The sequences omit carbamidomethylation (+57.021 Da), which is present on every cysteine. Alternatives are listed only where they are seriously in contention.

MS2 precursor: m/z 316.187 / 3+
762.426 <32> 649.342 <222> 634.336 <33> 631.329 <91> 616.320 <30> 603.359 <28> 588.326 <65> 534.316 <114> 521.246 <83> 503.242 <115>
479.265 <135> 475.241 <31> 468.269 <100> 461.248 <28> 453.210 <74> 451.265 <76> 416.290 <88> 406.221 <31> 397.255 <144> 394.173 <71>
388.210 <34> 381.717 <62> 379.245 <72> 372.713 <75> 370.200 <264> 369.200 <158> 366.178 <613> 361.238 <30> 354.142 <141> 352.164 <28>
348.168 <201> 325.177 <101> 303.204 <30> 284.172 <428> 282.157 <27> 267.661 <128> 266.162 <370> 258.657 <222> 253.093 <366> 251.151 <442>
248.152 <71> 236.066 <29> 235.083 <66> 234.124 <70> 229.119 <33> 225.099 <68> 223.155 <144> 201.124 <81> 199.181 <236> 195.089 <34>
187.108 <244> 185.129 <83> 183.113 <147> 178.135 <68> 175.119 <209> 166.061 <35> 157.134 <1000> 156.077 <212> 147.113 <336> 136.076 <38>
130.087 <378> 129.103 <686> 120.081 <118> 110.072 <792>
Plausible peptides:
#1 ALLDHLHK: 99%
Bond coverage: 6 of 7 | Protein: Heat shock protein hsp88 (hsp88, O74225) | Protein positions: 238-245 | Taxon: Neurospora crassa | Order not shown by the fragments: A1-L2
Interpreted peaks: a2 157.134, imm. H 110.072, y1-H2O 129.103, internal LDH 366.178, y2 284.172, y1-NH3 130.087, y2-H2O 266.162, y1 147.113, y5 649.342, y3 397.255, internal LLDH 479.265, y4++ 267.661, y4 534.316, y5++ 325.177, y5-H2O 631.329, b2 185.129, y6-H2O++ 372.713, y3-H2O 379.245, y6++ 381.717, internal HLH 388.210, y6 762.426

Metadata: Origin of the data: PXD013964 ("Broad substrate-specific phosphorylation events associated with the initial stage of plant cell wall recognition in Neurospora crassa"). The sample was taken from Neurospora crassa. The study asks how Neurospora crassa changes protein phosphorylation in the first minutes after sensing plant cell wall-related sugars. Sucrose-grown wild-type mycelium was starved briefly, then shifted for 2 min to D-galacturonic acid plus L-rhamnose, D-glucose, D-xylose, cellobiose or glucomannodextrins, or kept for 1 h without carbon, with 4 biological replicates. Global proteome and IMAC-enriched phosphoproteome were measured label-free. Experimental condition: strain: FGSC 2489; genotype: wild type; medium: Vogel's salts, pre-grown on 2% sucrose; treatment: cellobiose; dose: 0.5%; time: 2 minute. The protease here was trypsin. Acquisition was done on Q Exactive.